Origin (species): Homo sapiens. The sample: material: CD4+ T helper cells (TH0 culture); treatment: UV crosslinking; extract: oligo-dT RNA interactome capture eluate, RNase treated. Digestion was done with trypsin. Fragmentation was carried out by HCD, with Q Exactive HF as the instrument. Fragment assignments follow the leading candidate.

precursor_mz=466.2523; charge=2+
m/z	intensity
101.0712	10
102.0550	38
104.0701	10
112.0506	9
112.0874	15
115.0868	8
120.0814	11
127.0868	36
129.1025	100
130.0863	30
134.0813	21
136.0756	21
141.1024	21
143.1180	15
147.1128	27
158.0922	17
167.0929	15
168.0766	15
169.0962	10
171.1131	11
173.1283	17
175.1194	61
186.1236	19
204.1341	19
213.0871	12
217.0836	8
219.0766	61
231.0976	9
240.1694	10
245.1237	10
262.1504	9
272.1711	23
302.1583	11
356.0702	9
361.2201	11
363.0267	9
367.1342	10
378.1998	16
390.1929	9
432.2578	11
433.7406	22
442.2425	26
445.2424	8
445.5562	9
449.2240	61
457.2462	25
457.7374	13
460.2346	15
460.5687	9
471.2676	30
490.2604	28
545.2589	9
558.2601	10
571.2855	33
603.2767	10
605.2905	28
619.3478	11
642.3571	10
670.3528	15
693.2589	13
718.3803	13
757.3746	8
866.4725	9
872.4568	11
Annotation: 175.12 [y1] | 262.15 [y2] | 361.22 [y3] | 490.26 [y4] | 605.29 [y5] | 718.38 [y6] | 442.24 [b3] | 571.29 [b4] | 670.35 [b5] | 158.09 [y1-NH3] | 245.12 [y2-NH3] | 642.36 [a5] | 457.25 [prec-H2O^2] | 457.74 [prec-NH3^2] | 102.06 [immonium E] | 112.09 [immonium R-NH3]
Possible sequences:
* [+57.0215]-RLDEVSR - 0.85
Modifications: carbamidomethylation on the N-terminus; Chemical formula: C37H66N14O14; Monoisotopic mass: 930.4883 Da; Error: +1.9 ppm; Explained intensity: 29%; Backbone bonds with an ion: 6 of 6; Source protein: Ribosome-binding protein 1 (RRBP1, Q9P2E9)